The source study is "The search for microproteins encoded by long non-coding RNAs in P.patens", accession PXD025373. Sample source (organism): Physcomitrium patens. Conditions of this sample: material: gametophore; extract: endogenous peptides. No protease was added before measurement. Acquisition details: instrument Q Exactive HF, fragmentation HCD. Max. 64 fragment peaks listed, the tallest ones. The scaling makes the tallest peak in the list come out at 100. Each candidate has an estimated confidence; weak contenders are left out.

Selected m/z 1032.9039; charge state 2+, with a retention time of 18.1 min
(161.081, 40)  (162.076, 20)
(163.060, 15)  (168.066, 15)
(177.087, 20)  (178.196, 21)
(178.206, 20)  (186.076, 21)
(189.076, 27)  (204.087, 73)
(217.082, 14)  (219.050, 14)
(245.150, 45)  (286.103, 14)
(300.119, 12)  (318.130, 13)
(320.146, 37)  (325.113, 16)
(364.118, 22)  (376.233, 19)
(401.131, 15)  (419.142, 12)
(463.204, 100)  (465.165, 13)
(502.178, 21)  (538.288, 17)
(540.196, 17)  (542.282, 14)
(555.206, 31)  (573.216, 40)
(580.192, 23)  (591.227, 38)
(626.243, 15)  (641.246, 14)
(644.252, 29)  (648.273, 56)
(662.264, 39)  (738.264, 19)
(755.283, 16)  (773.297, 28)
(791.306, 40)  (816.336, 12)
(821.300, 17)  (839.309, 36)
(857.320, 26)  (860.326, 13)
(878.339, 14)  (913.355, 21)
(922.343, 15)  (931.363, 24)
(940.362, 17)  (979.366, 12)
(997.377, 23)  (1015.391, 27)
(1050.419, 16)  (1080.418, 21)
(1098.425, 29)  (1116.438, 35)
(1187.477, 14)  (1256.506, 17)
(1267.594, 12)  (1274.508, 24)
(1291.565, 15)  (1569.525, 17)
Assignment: DSSETAAESATGTTDTM[Oxidation]DTSA (0.99)
PTMs: oxidation on M17
Molecular formula: C77H125N21O43S
From protein: ERBB-3 BINDING PROTEIN 1 (LOC112285021, A9TMB0)
Neutral mass: 2063.793 Da
Labelled peaks: 177.09 y2; 217.08 int SE; 300.12 int SET-H2O; 318.13 int SET; 364.12 int DTM[Oxidation]; 401.13 b4-H2O; 419.14 b4; 465.17 int TDTM[Oxidation]; 502.18 b5-H2O; 540.20 y5; 573.22 b6-H2O; 591.23 b6; 641.25 y6; 644.25 b7-H2O; 662.26 b7; 738.26 y7-H2O; 773.30 b8-H2O; 791.31 b8; 839.31 y8-H2O; 857.32 y8; 860.33 b9-H2O; 878.34 b9; 931.36 b10-H2O; 940.36 y9-H2O; 997.38 y10-H2O; 1015.39 y10; 1050.42 b11; 1098.43 y11-H2O; 1116.44 y11; 1187.48 y12; 1256.51 y13-H2O; 1274.51 y13